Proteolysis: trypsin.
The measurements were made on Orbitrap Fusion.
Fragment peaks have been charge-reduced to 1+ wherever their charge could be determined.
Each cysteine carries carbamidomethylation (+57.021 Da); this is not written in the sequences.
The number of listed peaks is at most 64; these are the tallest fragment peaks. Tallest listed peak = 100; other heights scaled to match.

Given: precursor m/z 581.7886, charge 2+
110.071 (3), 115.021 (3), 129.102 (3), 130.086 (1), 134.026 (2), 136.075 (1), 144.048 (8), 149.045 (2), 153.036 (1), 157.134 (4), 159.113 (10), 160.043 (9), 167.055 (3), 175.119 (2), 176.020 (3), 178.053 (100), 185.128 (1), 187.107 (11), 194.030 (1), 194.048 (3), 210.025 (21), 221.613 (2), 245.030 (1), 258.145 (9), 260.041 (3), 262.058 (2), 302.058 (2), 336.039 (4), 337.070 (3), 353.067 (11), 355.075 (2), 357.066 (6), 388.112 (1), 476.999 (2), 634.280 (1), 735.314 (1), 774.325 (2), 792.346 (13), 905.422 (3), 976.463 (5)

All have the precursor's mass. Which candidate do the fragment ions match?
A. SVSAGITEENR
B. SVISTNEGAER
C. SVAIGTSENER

C

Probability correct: 99%
Ion assignments:
159.113: a(2)
175.119: y(1)
187.107: b(2)
258.145: b(3)
634.280: y(5)
735.314: y(6)
774.325: y(7)-H2O
792.346: y(7)
905.422: y(8)
976.463: y(9)